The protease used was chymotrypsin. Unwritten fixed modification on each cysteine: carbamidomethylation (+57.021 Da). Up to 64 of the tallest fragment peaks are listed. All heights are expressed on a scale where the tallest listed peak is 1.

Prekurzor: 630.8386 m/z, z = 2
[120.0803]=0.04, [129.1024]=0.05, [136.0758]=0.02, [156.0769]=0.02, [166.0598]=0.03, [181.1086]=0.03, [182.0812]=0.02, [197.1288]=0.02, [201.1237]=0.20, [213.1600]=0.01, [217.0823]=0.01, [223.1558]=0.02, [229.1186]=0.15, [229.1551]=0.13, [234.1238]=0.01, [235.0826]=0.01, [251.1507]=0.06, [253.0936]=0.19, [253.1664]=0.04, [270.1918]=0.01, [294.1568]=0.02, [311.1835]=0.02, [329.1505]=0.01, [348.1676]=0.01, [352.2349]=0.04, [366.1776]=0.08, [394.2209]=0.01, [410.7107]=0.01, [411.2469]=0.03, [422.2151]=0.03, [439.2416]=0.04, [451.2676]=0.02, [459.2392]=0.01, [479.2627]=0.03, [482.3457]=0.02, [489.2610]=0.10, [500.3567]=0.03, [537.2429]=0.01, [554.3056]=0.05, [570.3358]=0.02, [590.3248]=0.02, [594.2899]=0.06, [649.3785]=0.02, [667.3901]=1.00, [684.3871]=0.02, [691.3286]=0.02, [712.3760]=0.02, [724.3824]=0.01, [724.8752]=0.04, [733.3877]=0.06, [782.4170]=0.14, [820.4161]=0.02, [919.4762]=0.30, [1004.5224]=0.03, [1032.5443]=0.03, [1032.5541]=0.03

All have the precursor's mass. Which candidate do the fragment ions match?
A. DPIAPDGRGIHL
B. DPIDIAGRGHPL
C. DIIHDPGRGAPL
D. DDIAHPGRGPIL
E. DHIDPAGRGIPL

Selected: C, DIIHDPGRGAPL. In terms of matched b and y ions, the counts are 0 for A, 1 for B, 9 for C, 0 for D and 3 for E.

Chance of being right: 0.99
Peak assignments:
  201.1237 a2
  223.1558 int. IH-CO
  229.1186 b2
  229.1551 y2
  251.1507 int. IH
  253.0936 int. HD
  311.1835 int. PGR
  366.1776 int. IHD
  439.2416 int. PGRGA
  451.2676 a4
  479.2627 b4
  570.3358 y6
  594.2899 b5
  667.3901 y7
  782.4170 y8
  919.4762 y9
  1032.5541 y10